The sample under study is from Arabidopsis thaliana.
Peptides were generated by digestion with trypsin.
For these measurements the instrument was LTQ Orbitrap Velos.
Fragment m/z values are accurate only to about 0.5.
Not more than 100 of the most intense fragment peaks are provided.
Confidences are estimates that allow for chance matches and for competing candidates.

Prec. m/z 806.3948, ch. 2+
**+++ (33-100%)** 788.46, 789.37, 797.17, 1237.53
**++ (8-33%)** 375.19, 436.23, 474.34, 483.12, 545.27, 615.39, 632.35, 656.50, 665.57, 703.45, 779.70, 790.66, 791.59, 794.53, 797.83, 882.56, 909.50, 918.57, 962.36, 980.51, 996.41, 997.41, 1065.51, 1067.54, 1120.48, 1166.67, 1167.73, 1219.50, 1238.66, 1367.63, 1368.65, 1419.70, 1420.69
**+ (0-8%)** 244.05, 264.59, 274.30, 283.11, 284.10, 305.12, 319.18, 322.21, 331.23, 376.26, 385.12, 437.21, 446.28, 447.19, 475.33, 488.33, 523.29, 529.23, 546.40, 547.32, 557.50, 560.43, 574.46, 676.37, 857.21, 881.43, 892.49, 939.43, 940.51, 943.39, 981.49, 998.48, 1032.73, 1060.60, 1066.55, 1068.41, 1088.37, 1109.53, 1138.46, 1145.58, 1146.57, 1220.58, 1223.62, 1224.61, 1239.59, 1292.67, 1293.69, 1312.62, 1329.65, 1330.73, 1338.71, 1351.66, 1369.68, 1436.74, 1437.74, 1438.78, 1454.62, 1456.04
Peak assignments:
y2 +VR: 274.30
y3 +T: 375.19
y4 +V: 474.34
y5 +A: 545.27
y6 +S: 632.35
y7 +A: 703.45
y9 +NT: 918.57
y10 +M(ox): 1065.51
y11 +T: 1166.67
y12 +Y: 1329.65
y12^2: 665.57
b4: 283.11
b5 +Y: 446.28
b6 +T: 547.32
b9 +M(ox)NT: 909.50
b10 +A: 980.51
b11 +S: 1067.54
b12 +A: 1138.46
b13 +V: 1237.53
b14 +T: 1338.71
b15 +V: 1437.74
y6-17: 615.39
y12-17: 1312.62
y12-18^2: 656.50
b6-18: 529.23
b7-18: 676.37
b9-17: 892.49
b10-18: 962.36
b12-18: 1120.48
b13-18: 1219.50
b15-18: 1419.70
b15-17: 1420.69
a9: 881.43
p-18^2: 797.17
y3 13C: 376.26
y4 13C: 475.33
y5 13C: 546.40
b10 13C: 981.49
y10 13C: 1066.55
b11 13C: 1068.41
y11 13C: 1167.73
b13 13C: 1238.66
y12 13C: 1330.73
b15 13C: 1438.78
Sequence: (+26)-AGGAYTM(ox)NTASAVTVR (good, 85%) / anything else (speculative, 15%)
Modifications: an acetaldehyde adduct on the N-terminus and oxidation on M7
Theoretical neutral mass: 1610.7723 Da
Error: +1.7 ppm
Precursor neutral mass: 1610.775 Da